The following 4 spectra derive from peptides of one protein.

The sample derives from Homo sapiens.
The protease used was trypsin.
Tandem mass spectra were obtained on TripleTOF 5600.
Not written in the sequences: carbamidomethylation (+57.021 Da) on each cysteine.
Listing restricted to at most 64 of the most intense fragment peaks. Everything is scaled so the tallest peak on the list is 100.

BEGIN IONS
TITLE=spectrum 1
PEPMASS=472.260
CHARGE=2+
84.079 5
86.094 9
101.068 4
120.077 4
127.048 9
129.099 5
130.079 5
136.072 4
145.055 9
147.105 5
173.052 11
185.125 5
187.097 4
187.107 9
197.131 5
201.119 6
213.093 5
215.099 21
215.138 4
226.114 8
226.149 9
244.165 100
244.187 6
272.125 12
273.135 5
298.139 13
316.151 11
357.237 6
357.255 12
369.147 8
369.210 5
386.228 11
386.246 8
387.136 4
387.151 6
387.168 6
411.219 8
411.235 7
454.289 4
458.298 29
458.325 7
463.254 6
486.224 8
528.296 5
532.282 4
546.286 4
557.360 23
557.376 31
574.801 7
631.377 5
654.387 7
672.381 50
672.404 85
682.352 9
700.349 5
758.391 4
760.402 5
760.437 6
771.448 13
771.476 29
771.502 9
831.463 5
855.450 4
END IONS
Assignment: GDVDVTLPK (98%)
Peak assignments: 86.094 [immonium L/I]; 197.131 [int(TL-H2O)]; 215.138 [int(TL)]; 244.165 [y2]; 272.125 [b3]; 298.139 [int(DVT-H2O)]; 316.151 [int(DVT)]; 357.255 [y3]; 369.147 [b4-H2O]; 386.228 [y7²⁺]; 387.151 [b4]; 458.298 [y4]; 463.254 [precursor-H2O²⁺]; 486.224 [b5]; 557.360 [y5]; 654.387 [y6-H2O]; 672.404 [y6]; 682.352 [b7-H2O]; 700.349 [b7]; 771.448 [y7]

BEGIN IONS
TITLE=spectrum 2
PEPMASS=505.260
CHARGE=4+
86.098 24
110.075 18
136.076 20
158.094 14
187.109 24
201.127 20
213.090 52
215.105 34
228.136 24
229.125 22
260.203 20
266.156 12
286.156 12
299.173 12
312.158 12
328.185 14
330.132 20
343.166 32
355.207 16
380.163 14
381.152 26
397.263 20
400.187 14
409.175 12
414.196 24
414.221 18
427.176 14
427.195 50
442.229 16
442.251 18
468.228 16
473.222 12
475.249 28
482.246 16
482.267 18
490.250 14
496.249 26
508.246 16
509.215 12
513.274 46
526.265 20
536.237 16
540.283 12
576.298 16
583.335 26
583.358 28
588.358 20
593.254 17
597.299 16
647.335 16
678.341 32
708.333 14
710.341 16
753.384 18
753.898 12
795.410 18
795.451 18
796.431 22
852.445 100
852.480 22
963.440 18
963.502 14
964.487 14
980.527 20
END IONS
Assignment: VDINAPDVDVQGPDWHLK (99%)
Peak assignments: 86.098 [immonium L/I]; 187.109 [a2]; 215.105 [b2]; 299.173 [int(INA)]; 312.158 [int(PDV)]; 328.185 [b3]; 330.132 [int(DVD)]; 397.263 [y3]; 400.187 [int(DVQG)]; 414.196 [int(DINA)]; 442.229 [b4]; 482.246 [y8-NH3²⁺]; 496.249 [b5-NH3]; 513.274 [b5]; 526.265 [y14³⁺]; 540.283 [y9²⁺]; 583.335 [y4]; 647.335 [y11²⁺]; 708.333 [b7-NH3]; 753.384 [y13²⁺]; 795.410 [y6]; 852.445 [y7]

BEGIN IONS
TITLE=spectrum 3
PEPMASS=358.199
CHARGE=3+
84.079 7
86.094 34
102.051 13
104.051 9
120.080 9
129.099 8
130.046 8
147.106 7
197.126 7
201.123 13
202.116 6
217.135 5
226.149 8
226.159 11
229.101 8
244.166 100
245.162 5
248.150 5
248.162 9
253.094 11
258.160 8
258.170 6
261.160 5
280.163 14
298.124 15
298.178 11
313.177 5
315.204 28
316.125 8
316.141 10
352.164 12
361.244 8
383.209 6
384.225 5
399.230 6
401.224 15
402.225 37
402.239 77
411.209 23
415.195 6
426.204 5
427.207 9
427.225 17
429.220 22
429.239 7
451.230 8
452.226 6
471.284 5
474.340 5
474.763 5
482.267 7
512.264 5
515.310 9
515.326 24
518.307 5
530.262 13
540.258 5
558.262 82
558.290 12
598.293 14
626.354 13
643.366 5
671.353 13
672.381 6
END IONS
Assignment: MPSLEISAPK (99%)
Peak assignments: 86.094 [immonium L/I]; 104.051 [immonium M]; 201.123 [int(SL)]; 229.101 [b2]; 244.166 [y2]; 258.160 [y5²⁺]; 298.124 [b3-H2O]; 298.178 [y3-NH3]; 315.204 [y3]; 384.225 [y4-H2O]; 401.224 [a4]; 402.239 [y4]; 411.209 [b4-H2O]; 429.220 [b4]; 515.326 [y5]; 540.258 [b5-H2O]; 558.262 [b5]; 626.354 [y6-H2O]; 671.353 [b6]

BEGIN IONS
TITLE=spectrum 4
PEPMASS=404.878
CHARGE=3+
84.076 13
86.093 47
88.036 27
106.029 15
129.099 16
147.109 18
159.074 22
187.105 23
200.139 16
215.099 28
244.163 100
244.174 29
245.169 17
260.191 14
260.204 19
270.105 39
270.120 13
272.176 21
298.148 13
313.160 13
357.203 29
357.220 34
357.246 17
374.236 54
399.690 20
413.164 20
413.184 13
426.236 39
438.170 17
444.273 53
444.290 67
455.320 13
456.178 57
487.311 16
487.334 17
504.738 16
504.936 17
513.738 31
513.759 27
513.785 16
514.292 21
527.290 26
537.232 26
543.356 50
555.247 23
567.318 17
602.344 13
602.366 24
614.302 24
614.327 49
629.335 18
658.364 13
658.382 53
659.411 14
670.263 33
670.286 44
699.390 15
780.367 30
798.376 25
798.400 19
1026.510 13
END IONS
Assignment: GEGPDVDVSLPK (99%)
Peak assignments: 159.074 [a2]; 244.163 [y2]; 272.176 [y5²⁺]; 357.246 [y3]; 438.170 [b5-H2O]; 444.273 [y4]; 456.178 [b5]; 513.785 [y10²⁺]; 537.232 [b6-H2O]; 543.356 [y5]; 555.247 [b6]; 658.382 [y6]; 670.263 [b7]

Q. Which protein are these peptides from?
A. Neuroblast differentiation-associated protein AHNAK (AHNAK, Q09666).